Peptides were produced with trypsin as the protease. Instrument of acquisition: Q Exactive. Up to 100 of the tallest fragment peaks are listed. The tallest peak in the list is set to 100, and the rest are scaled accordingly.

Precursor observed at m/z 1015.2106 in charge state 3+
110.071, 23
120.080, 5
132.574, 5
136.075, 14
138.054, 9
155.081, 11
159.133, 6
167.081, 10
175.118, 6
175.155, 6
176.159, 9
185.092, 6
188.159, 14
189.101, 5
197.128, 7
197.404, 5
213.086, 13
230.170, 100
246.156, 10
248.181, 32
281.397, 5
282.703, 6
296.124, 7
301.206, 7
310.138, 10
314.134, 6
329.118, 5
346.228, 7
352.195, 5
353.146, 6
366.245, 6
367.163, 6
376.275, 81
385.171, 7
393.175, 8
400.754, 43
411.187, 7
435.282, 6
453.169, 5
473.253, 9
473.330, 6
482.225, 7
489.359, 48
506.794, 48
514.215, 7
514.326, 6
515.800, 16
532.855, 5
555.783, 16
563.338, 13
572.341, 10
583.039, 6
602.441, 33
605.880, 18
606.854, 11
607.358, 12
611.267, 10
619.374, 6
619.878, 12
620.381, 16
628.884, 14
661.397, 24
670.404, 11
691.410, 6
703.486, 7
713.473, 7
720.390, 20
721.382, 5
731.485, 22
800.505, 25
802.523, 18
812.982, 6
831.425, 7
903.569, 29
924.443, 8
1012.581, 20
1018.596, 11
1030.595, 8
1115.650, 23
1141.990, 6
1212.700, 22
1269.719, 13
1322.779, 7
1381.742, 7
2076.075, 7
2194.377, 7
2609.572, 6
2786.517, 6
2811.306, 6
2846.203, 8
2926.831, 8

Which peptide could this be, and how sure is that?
{"(+229.16)-GSK(+229.16)S(+79.97)PDLLM(+15.99)YQGPPDTAEIIK(+229.16)": 0.98}

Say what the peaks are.
y1 (376.275); y2 (489.359); y3 (602.441); y5 (802.523); y6 (903.569); y7 (1018.596); y8 (1115.650); y9 (1212.700); y9^2 (606.854); y10 (1269.719); b3 (731.485); b3^2 (366.245); b6^2 (555.783); b3-H2O (713.473); b4-H3PO4 (800.505); b4-H3PO4^2 (400.754); b6-H3PO4 (1012.581); b6-H3PO4^2 (506.794); b7-H3PO4^2 (563.338); b8-H3PO4^2 (619.878); a2 (346.228); a3 (703.486); internal GP (155.081); internal PD-CO (185.092); internal PD (213.086); internal PDT-H2O (296.124); internal PPD (310.138); internal PDT (314.134); internal GPPD (367.163); internal PDTA (385.171); internal PPDT (411.187); internal PPDTA (482.225); internal PDTAE (514.215); internal PPDTAE (611.267); imm. Y (136.075); tag ion (230.170); y9^2 13C (607.358); b8-H3PO4^2 13C (620.381)